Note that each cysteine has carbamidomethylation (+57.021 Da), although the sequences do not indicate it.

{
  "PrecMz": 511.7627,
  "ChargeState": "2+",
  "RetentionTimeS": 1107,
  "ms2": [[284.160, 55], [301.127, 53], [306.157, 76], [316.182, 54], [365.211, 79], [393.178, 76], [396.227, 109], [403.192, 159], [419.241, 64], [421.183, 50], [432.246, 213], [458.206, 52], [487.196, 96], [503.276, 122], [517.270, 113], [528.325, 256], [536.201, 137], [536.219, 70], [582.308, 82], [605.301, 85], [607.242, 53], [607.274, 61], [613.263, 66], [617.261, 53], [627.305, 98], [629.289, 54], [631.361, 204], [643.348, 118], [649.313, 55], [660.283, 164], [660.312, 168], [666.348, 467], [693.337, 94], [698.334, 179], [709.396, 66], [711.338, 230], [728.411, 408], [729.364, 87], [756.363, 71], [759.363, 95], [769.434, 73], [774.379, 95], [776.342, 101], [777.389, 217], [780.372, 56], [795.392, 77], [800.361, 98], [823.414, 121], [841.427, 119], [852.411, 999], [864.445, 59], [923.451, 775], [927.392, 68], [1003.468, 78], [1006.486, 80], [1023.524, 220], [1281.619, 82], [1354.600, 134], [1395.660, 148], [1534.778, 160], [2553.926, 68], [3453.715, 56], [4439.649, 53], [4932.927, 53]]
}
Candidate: VAGEYADVAK, probability 99%
Modifications: none
Precursor mass error: +2.8 ppm
Bonds covered: 5 of 9
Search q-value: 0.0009
Protein: Lea1-C (D4NWE1)
Residues the ladder does not order: Y5-A6, D7-K10
Explained peaks: 432.246 (y4) | 649.313 (y6-NH3) | 666.348 (y6) | 777.389 (y7-H2O) | 795.392 (y7) | 852.411 (y8) | 923.451 (y9)

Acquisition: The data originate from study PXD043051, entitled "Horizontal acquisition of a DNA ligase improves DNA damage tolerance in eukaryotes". The sample was sourced from Adineta vaga. Experimental condition: material: whole animal soluble protein extract. The peptides result from digestion with trypsin. Source instrument: timsTOF Pro.